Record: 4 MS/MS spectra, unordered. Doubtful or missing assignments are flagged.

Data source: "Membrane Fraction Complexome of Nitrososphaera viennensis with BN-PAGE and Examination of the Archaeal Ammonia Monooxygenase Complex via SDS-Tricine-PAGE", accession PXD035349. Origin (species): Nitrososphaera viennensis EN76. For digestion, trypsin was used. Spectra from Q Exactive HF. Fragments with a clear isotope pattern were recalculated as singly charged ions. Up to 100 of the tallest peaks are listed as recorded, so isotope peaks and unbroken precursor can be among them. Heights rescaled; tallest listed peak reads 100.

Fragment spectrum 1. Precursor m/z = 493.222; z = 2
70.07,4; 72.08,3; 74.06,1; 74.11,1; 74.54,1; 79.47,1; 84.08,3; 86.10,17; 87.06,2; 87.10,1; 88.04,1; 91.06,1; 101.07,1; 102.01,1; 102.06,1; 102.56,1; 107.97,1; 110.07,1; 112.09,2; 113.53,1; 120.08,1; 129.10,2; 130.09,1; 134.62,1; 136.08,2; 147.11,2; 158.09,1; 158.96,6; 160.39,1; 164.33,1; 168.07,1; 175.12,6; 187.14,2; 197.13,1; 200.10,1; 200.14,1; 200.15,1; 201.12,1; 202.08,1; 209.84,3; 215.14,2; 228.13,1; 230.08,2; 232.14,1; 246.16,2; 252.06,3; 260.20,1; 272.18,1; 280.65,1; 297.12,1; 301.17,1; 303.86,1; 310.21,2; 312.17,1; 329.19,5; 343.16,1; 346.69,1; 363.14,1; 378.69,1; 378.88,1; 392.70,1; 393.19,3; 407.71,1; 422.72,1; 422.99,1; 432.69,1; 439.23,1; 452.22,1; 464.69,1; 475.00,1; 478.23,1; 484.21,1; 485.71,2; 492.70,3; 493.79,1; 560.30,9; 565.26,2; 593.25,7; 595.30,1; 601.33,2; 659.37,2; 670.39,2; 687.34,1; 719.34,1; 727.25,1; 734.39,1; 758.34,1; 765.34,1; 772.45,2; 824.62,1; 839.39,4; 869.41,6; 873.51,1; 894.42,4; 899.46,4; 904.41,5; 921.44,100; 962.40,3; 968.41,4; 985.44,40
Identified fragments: none made
Sequences that fit: unidentified

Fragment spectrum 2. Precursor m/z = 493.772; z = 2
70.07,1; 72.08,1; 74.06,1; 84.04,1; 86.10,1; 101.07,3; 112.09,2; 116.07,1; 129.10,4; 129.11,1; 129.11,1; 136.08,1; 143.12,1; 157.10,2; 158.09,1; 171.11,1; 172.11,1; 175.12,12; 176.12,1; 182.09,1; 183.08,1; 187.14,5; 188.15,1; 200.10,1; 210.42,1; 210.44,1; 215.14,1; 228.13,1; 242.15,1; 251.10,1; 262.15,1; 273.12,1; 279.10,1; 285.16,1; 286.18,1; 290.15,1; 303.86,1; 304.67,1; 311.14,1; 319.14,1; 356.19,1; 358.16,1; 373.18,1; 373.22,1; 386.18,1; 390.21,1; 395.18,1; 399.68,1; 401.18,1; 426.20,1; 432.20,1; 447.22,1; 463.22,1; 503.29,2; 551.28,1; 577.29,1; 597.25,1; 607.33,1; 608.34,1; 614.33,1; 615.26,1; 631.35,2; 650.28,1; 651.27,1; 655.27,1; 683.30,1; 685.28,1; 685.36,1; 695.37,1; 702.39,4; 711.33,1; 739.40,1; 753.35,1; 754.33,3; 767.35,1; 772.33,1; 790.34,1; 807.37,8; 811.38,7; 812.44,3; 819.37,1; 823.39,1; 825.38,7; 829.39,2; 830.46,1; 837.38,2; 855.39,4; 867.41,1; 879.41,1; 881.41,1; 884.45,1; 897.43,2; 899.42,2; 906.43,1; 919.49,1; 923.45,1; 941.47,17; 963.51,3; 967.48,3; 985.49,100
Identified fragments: 175.12 [y1 +R] | 262.15 [y2 +S] | 390.21 [y3 +Q] | 503.29 [y4 +L] | 631.35 [y5 +Q] | 702.39 [y6 +A] | 157.10 [b2 +GV] | 285.16 [b3 +Q] | 356.19 [b4 +A] | 158.09 [y1-NH3] | 373.18 [y3-NH3] | 614.33 [y5-NH3] | 685.36 [y6-NH3] | 129.10 [a2] | 72.08 [imm. V] | 84.04 [imm. Q-NH3] | 86.10 [imm. L/I] | 101.07 [imm. Q] | 112.09 [imm. R-NH3] | 129.11 [imm. R] | 176.12 [y1 M+1]
Sequences that fit:
1) GVQAQLQSR (confidence 98%)

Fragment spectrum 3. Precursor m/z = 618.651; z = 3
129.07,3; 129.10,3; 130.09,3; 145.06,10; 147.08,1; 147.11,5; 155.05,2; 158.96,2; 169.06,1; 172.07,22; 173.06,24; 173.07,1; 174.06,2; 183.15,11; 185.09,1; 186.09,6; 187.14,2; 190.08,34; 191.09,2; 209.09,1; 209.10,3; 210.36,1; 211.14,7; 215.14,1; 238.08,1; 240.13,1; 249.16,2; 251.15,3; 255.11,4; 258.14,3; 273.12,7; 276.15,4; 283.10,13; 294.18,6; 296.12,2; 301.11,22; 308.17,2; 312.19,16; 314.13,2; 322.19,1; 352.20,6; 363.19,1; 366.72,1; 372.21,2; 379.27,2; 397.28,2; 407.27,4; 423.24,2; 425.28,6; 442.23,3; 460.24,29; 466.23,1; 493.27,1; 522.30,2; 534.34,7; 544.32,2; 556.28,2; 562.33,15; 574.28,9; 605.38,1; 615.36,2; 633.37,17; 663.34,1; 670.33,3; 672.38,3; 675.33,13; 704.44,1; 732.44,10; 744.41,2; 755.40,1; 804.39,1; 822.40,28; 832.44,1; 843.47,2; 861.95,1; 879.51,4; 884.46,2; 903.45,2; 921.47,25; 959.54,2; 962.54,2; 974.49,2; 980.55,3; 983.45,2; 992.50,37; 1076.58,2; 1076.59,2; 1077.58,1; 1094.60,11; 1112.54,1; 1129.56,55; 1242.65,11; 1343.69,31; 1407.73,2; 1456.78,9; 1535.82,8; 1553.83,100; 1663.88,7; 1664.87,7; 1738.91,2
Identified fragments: 147.11 [y1 +K] | 276.15 [y2 +E] | 363.19 [y3 +S] | 460.24 [y4 +P] | 574.28 [y5 +N] | 675.33 [y6 +T] | 822.40 [y7 +F] | 921.47 [y8 +V] | 992.50 [y9 +A] | 1129.56 [y10 +H] | 1242.65 [y11 +L] | 1343.69 [y12 +T] | 1456.78 [y13 +I] | 1553.83 [y14 +P] | 1738.91 [y16 +GQ] | 173.06 [b2 +N(+0.98)G] | 301.11 [b3 +Q] | 129.10 [y1-H2O] | 130.09 [y1-NH3] | 258.14 [y2-H2O] | 442.23 [y4-H2O] | 804.39 [y7-H2O] | 903.45 [y8-H2O] | 974.49 [y9-H2O] | 1112.54 [y10-NH3] | 663.34 [y12-H2O²⁺] | 1535.82 [y14-H2O] | 1663.88 [y15-H2O] | 1664.87 [y15-NH3] | 832.44 [y15-H2O²⁺] | 155.05 [b2-H2O] | 283.10 [b3-H2O] | 145.06 [a2] | 273.12 [a3] | 183.15 [int(PI-CO)] | 185.09 [int(PS)] | 186.09 [int(GQ)] | 187.14 [int(IT-CO)] | 209.10 [int(HA)] | 211.14 [int(PI)] | 215.14 [int(IT)] | 251.15 [int(LH)] | 294.18 [int(PIT-H2O)] | 296.12 [int(PSE-H2O)] | 308.17 [int(HAV)] | 312.19 [int(PIT)] | 314.13 [int(PSE)] | 322.19 [int(LHA)] | 352.20 [int(TLH)] | 425.28 [int(PITL)] | 562.33 [int(PITLH)] | 633.37 [int(PITLHA)] | 174.06 [b2 M+1]
Sequences that fit:
1) N(+0.98)GQPITLHAVFTNPSEK (confidence 85%)
2) NGQ(+0.98)PITLHAVFTNPSEK (confidence 10%)

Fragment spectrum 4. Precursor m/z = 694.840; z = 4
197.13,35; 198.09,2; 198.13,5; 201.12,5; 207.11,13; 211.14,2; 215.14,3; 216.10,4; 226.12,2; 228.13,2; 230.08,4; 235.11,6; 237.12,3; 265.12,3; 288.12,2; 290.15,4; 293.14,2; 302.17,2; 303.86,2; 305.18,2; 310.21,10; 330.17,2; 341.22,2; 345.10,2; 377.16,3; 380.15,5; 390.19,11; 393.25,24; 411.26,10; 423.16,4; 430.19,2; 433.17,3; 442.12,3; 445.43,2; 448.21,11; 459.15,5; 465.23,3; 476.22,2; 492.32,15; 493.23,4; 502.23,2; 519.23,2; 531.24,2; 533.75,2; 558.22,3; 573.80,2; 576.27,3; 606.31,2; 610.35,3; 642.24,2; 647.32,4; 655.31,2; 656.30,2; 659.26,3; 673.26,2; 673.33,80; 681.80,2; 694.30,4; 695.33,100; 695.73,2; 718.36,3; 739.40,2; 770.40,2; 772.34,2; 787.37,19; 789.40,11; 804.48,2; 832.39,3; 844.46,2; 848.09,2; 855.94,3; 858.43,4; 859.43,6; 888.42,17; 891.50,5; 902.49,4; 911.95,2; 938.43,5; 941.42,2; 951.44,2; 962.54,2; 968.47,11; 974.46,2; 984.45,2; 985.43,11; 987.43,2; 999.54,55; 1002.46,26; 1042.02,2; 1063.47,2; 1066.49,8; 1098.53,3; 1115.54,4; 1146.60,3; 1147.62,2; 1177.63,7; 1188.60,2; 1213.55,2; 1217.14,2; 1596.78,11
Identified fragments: 293.14 [y2 +HH] | 390.19 [y3 +P] | 519.23 [y4 +E] | 647.32 [y5 +K] | 718.36 [y6 +A] | 789.40 [y7 +A] | 902.49 [y8 +I] | 999.54 [y9 +P] | 1146.60 [y10 +F] | 573.80 [y10²⁺] | 1596.78 [y14] | 235.11 [b2 +YA] | 290.15 [b5²⁺ +DTK] | 938.43 [b8 +DPF] | 1066.49 [b9 +Q] | 533.75 [b9²⁺] | 433.17 [b4-H2O] | 207.11 [a2] | 288.12 [int(ADT)] | 610.35 [int(PIAAKE)]
Sequences that fit:
1) YADTKDPFQLGETYFPIAAKEPHH selected as M+1 (confidence 99%)